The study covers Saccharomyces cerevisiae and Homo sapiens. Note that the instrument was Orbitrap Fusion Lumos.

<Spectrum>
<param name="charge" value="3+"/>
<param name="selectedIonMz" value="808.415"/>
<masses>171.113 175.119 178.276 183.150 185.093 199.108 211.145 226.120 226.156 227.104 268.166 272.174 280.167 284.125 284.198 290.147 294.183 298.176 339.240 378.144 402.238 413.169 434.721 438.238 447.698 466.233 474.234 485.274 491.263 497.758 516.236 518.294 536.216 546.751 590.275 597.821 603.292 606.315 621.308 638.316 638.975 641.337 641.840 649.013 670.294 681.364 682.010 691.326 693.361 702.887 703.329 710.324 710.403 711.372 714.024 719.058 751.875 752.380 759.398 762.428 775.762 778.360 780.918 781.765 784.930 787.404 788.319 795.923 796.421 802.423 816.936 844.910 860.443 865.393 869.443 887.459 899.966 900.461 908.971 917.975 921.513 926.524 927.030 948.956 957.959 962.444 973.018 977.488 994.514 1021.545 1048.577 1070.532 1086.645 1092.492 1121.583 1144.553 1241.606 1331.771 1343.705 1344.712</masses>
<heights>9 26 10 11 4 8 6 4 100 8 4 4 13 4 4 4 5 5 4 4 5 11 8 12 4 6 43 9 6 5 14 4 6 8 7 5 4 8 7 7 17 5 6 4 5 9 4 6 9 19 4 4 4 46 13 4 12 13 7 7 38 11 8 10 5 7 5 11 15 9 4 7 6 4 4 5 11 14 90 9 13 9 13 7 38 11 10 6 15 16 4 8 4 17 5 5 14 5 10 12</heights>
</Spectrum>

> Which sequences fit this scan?
LGLPKPEGEPLSLPTPRS[+79.9663]PSDR
Confidence: 0.98

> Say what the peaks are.
- b2, 171.113
- y1, 175.119
- int(LP-CO), 183.150
- int(PS), 185.093
- int(PT), 199.108
- int(LP), 211.145
- int(PK), 226.156
- int(PE), 227.104
- int(GLP), 268.166
- int(PLS-H2O), 280.167
- int(PEG), 284.125
- b3, 284.198
- y2, 290.147
- int(PLS), 298.176
- int(LPK), 339.240
- int(PEGE), 413.169
- y7(2+), 447.698
- y4, 474.234
- y9-H3PO4(2+), 497.758
- y9(2+), 546.751
- y11-H3PO4(2+), 597.821
- y10(2+), 603.292
- int(PKPEGE), 638.316
- y13-H3PO4(2+), 702.887
- y19(3+), 714.024
- y13(2+), 751.875
- y13(2+)+i, 752.380
- parent-H3PO4(3+), 775.762
- y15-H3PO4(2+), 795.923
- y7-H3PO4, 796.421
- parent-H2O(3+), 802.423
- y15(2+), 844.910
- y16-H3PO4(2+), 860.443
- y17-H3PO4(2+), 908.971
- b9, 921.513
- b18-H3PO4(2+), 926.524
- b18-H3PO4(2+)+i, 927.030
- y17-H2O(2+), 948.956
- y17(2+), 957.959
- y18-H3PO4(2+), 973.018
- y9-H3PO4, 994.514
- y19-H3PO4(2+), 1021.545
- y19(2+), 1070.532
- y9, 1092.492
- b13, 1331.771